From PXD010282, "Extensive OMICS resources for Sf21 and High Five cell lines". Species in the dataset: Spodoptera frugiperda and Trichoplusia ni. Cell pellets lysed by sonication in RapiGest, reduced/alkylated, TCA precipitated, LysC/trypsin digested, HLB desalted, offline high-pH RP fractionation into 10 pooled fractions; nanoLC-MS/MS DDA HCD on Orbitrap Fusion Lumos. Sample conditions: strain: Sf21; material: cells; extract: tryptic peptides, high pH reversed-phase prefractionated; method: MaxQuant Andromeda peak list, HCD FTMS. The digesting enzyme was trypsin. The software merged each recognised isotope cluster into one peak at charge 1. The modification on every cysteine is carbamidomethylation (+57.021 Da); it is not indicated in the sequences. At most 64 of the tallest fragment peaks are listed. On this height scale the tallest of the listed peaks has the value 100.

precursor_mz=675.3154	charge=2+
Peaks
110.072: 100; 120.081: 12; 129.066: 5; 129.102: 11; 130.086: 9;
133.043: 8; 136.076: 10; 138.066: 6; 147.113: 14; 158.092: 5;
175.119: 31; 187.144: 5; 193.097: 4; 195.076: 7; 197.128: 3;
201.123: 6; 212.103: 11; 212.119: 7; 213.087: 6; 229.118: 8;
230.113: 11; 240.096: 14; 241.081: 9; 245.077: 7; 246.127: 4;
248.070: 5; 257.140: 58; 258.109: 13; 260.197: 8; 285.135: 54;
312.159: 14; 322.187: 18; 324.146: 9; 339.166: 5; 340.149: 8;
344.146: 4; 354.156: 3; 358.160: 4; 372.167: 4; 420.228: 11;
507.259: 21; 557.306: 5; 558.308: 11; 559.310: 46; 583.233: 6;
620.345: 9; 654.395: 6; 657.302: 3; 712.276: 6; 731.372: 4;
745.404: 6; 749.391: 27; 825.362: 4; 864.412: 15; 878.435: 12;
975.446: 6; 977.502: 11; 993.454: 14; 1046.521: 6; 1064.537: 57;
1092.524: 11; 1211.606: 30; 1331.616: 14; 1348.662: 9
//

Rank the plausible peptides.
QEVQ(+0.98)DELSCLK (very strong, 99%)

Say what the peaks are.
{"y1": 147.113, "y2": 260.197, "y3": 420.228, "y4": 507.259, "y5": 620.345, "y6": 749.391, "y7": 864.412, "y8": 993.454, "y9": 1092.524, "b2": 258.109, "y1-H2O": 129.102, "y1-NH3": 130.086, "y6-H2O": 731.372, "y8-H2O": 975.446, "b2-H2O": 240.096, "b2-NH3": 241.081, "b3-H2O": 339.166, "b3-NH3": 340.149, "b5-H2O": 583.233, "b6-H2O": 712.276, "b7-H2O": 825.362, "a2": 230.113, "internal VQ(+0.98)D": 344.146, "internal EVQ(+0.98)": 358.160, "Imm-C(cam)": 133.043}